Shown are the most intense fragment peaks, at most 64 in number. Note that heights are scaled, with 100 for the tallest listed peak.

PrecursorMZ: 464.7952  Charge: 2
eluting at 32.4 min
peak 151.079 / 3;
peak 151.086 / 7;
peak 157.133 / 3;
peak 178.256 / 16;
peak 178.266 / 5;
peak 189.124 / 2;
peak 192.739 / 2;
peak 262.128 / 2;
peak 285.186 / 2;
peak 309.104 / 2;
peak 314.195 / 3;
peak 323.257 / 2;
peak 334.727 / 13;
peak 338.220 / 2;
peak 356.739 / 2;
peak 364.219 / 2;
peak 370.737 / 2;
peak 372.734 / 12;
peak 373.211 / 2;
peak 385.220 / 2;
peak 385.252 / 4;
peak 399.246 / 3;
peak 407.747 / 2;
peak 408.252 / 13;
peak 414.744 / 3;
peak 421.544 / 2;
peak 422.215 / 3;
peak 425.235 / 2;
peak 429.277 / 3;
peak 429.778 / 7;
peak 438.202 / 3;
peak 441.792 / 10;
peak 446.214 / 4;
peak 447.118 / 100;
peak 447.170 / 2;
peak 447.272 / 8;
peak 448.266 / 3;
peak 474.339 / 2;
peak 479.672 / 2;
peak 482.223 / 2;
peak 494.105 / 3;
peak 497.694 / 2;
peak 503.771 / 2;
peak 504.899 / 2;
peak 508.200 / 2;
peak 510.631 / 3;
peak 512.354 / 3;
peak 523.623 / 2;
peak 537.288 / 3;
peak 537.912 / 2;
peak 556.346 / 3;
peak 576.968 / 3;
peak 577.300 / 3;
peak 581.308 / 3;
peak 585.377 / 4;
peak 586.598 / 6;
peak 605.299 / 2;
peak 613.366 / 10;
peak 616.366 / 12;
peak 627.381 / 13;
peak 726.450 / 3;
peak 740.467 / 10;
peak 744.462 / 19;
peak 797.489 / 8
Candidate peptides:
#1 ALKKADIGI (firm, 99%)
Mass error: +0.6 ppm; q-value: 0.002; Precursor neutral mass: 927.576 Da; Stretches of unproven order: K4-A5
Ions assigned:
peak 151.079 / 3 unassigned;
peak 151.086 / 7 unassigned;
peak 157.133 / 3 a_2;
peak 178.256 / 16 unassigned;
peak 178.266 / 5 unassigned;
peak 189.124 / 2 y_2;
peak 192.739 / 2 unassigned;
peak 262.128 / 2 unassigned;
peak 285.186 / 2 unassigned;
peak 309.104 / 2 unassigned;
peak 314.195 / 3 b_6 2+;
peak 323.257 / 2 unassigned;
peak 334.727 / 13 unassigned;
peak 338.220 / 2 unassigned;
peak 356.739 / 2 unassigned;
peak 364.219 / 2 y_7-NH3 2+;
peak 370.737 / 2 b_7 2+;
peak 372.734 / 12 y_7 2+;
peak 373.211 / 2 unassigned;
peak 385.220 / 2 unassigned;
peak 385.252 / 4 unassigned;
peak 399.246 / 3 b_8 2+;
peak 407.747 / 2 unassigned;
peak 408.252 / 13 unassigned;
peak 414.744 / 3 unassigned;
peak 421.544 / 2 unassigned;
peak 422.215 / 3 unassigned;
peak 425.235 / 2 unassigned;
peak 429.277 / 3 y_8 2+;
peak 429.778 / 7 unassigned;
peak 438.202 / 3 unassigned;
peak 441.792 / 10 unassigned;
peak 446.214 / 4 unassigned;
peak 447.118 / 100 unassigned;
peak 447.170 / 2 unassigned;
peak 447.272 / 8 unassigned;
peak 448.266 / 3 unassigned;
peak 474.339 / 2 unassigned;
peak 479.672 / 2 unassigned;
peak 482.223 / 2 unassigned;
peak 494.105 / 3 unassigned;
peak 497.694 / 2 unassigned;
peak 503.771 / 2 unassigned;
peak 504.899 / 2 unassigned;
peak 508.200 / 2 unassigned;
peak 510.631 / 3 unassigned;
peak 512.354 / 3 b_5;
peak 523.623 / 2 unassigned;
peak 537.288 / 3 unassigned;
peak 537.912 / 2 unassigned;
peak 556.346 / 3 unassigned;
peak 576.968 / 3 unassigned;
peak 577.300 / 3 unassigned;
peak 581.308 / 3 unassigned;
peak 585.377 / 4 unassigned;
peak 586.598 / 6 unassigned;
peak 605.299 / 2 unassigned;
peak 613.366 / 10 unassigned;
peak 616.366 / 12 y_6;
peak 627.381 / 13 b_6;
peak 726.450 / 3 y_7-H2O;
peak 740.467 / 10 b_7;
peak 744.462 / 19 y_7;
peak 797.489 / 8 b_8

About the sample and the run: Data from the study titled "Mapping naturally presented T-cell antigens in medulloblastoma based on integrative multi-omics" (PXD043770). The material is from Homo sapiens. Conditions of this sample: material: brain tumor tissue; clinical group: medulloblastoma; extract: HLA class I immunoprecipitation (W6/32). Prep note: protease digestion skipped. For these measurements the instrument was Orbitrap Fusion Lumos and fragmentation was done by CID.